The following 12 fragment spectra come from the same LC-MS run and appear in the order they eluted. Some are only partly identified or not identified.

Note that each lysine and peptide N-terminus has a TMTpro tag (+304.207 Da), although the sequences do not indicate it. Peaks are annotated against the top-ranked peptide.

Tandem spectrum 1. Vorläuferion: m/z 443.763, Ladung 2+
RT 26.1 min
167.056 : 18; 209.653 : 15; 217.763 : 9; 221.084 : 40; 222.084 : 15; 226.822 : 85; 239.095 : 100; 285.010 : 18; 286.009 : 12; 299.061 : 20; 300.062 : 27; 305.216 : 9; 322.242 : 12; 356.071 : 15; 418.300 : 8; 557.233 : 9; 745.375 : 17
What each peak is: -
First choice: none found

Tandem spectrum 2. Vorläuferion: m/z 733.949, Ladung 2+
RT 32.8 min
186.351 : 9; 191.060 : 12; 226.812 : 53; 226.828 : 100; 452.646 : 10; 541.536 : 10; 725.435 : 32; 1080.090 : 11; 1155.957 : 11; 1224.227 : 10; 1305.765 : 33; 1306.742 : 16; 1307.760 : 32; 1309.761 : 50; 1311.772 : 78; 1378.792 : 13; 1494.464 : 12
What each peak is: -
First choice: not identified

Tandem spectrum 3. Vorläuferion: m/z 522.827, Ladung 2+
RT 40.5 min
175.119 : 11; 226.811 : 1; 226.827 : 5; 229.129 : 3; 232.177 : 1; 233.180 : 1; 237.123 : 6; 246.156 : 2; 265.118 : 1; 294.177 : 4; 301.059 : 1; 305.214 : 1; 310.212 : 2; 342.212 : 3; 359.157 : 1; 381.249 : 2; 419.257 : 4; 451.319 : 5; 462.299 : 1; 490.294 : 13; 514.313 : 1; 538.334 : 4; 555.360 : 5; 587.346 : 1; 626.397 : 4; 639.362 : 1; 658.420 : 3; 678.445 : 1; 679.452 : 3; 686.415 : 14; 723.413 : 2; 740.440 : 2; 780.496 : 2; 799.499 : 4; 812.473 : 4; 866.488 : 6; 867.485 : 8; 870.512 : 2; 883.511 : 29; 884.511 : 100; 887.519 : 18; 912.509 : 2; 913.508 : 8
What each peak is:
mz,ion
175.119,y1+
246.156,y2+
555.360,y5+
626.397,y6+
419.257,b1+
490.294,b2+
587.346,b3+
686.415,b4+
799.499,b5+
229.129,y2-NH3+
342.212,y3-NH3+
538.334,y5-NH3+
462.299,a2+
658.420,a4+
514.313,prec-NH3++
310.212,int. PVI
381.249,int. APVI
305.214,whole tag
First choice: NAPVIAR (good)
Elemental formula: C40[13C]7H82N12[15N]2O12

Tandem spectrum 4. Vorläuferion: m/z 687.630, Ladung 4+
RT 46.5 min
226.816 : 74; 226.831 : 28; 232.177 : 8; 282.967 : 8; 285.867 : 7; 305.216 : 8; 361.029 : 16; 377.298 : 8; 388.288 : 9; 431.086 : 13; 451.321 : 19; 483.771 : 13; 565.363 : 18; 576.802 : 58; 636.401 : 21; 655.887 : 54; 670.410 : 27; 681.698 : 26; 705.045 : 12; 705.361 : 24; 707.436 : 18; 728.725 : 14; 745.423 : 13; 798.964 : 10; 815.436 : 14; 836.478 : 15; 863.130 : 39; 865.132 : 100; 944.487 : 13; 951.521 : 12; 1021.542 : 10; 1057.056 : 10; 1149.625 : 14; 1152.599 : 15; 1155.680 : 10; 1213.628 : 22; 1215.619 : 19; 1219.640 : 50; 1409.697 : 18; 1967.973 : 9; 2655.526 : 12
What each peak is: -
First choice: unidentified

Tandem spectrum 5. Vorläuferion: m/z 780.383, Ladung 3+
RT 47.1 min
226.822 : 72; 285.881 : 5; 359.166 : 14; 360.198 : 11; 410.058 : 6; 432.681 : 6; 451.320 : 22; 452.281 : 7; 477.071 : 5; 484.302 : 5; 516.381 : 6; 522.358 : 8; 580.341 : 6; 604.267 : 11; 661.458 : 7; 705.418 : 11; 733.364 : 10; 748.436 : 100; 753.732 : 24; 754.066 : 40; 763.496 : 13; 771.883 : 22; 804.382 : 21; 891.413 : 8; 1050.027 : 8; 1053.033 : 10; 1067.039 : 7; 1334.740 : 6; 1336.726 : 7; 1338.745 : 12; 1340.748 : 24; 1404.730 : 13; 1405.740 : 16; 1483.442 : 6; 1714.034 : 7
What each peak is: -
First choice: none found

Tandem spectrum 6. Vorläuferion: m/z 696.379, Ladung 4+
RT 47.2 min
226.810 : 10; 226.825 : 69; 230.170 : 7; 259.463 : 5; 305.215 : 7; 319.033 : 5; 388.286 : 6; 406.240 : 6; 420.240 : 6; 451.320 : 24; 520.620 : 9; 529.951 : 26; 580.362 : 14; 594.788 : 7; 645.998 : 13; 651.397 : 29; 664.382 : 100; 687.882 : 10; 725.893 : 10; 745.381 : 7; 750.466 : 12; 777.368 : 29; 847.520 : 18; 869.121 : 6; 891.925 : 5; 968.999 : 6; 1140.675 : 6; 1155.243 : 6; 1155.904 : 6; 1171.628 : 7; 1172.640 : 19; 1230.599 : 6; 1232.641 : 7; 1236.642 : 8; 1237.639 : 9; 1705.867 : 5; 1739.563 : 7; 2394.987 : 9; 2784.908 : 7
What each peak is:
mz,ion
451.320,y1+
580.362,y2+
651.397,y3+
750.466,y4+
847.520,y5+
420.240,b1+
777.368,b5+
725.893,b9++
529.951,b10+++
645.998,b13+++
305.215,whole tag
First choice: DAGNDPSKGHAYNPVAEK (firm)
Elemental formula: C103[13C]21H195N27[15N]6O38

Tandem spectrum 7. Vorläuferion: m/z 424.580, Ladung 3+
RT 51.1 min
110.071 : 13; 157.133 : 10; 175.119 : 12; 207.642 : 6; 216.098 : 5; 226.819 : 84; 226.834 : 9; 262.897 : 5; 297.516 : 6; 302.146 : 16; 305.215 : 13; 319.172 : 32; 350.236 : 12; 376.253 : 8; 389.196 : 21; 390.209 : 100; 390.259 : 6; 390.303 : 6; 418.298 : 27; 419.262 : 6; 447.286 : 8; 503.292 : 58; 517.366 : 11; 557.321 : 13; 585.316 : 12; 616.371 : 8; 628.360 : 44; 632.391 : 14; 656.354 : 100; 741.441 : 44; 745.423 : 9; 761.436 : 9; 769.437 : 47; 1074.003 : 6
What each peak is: -
First choice: none found

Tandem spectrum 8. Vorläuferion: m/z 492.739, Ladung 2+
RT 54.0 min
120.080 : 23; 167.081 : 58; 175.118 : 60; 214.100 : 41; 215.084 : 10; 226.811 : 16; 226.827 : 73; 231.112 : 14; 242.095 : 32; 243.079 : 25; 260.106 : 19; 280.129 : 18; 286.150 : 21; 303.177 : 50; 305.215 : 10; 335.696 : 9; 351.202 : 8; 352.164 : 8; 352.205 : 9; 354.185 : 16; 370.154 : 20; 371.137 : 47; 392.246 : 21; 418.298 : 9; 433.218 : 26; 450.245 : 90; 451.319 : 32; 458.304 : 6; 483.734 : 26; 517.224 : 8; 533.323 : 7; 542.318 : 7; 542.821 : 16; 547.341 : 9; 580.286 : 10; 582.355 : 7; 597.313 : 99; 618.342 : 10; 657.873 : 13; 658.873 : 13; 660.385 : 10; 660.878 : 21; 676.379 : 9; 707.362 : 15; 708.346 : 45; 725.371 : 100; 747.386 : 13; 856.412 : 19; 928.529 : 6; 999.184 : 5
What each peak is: -
First choice: not identified

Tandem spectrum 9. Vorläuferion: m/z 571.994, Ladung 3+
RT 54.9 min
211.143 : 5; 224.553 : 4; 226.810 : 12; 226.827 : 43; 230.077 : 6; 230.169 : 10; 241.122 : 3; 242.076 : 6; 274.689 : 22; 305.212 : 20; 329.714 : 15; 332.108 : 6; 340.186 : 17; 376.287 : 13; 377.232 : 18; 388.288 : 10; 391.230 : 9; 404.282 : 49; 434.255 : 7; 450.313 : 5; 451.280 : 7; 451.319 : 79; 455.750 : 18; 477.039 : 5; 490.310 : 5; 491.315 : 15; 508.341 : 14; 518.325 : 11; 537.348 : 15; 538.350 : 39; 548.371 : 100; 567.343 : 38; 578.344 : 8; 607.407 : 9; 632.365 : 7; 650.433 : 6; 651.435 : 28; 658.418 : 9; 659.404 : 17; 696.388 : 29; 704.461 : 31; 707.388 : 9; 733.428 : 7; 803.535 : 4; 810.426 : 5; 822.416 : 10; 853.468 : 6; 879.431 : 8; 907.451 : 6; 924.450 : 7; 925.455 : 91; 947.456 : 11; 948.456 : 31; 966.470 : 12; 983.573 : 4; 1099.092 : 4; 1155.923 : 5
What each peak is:
mz,ion
451.319,y1+
548.371,y2+
274.689,y2++
404.282,b1+
567.343,b2+
696.388,b3+
810.426,b4+
925.455,b5+
658.418,y3-H2O+
659.404,y3-NH3+
907.451,b5-H2O+
376.287,a1+
230.077,int. ND
305.212,whole tag
First choice: VYENDIQPK (good)
Elemental formula: C65[13C]14H126N14[15N]4O23

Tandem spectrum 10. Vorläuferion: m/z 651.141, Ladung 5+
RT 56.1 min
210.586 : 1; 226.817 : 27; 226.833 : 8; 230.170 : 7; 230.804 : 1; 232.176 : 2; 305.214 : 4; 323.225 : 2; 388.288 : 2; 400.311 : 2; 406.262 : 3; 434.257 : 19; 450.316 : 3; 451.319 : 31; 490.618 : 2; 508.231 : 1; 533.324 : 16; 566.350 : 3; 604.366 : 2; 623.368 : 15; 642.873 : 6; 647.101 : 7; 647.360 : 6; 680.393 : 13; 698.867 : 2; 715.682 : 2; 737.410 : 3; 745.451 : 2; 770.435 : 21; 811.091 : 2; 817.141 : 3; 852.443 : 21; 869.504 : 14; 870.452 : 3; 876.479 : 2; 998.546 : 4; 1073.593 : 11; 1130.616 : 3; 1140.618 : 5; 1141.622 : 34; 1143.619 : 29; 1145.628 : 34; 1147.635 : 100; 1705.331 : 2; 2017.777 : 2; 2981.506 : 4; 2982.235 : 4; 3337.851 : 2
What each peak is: -
First choice: no reliable match

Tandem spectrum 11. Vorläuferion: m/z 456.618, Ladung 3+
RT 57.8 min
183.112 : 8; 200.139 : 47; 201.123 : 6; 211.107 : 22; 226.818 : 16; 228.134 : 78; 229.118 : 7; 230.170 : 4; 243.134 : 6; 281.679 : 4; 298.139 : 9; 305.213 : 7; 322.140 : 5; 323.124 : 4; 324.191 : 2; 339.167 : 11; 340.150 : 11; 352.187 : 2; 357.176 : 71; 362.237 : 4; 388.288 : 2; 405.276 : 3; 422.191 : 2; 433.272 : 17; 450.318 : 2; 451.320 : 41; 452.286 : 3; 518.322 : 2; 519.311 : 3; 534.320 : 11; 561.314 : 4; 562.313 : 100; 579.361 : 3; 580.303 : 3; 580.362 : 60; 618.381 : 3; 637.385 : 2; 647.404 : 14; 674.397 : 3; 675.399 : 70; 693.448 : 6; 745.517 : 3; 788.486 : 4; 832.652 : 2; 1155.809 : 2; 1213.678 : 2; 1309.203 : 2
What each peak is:
mz,ion
451.320,y1+
580.362,y2+
693.448,y3+
362.237,b1+
433.272,b2+
562.313,b3+
675.399,b4+
788.486,b5+
281.679,y2-H2O++
405.276,a2+
534.320,a3+
647.404,a4+
243.134,int. EL
305.213,whole tag
First choice: GAELIEK (good)
Elemental formula: C49[13C]14H108N10[15N]4O18

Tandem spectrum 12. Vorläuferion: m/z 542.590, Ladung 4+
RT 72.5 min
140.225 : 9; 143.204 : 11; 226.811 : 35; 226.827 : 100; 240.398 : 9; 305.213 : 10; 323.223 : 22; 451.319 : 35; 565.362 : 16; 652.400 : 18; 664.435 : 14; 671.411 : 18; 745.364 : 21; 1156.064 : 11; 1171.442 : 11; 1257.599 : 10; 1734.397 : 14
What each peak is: -
First choice: unknown

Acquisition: Sample: Bdellovibrio bacteriovorus HD100. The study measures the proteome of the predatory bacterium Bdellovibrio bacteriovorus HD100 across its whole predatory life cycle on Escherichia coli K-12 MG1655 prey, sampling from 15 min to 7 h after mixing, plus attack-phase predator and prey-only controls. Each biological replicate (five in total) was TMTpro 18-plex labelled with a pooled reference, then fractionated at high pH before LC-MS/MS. Sample details: strain: HD100 and K-12 MG1655; material: cell pellet; genotype: wild type; medium: Ca/HEPES buffer. Proteins were digested with trypsin. The instrument in this experiment was Orbitrap Fusion Lumos.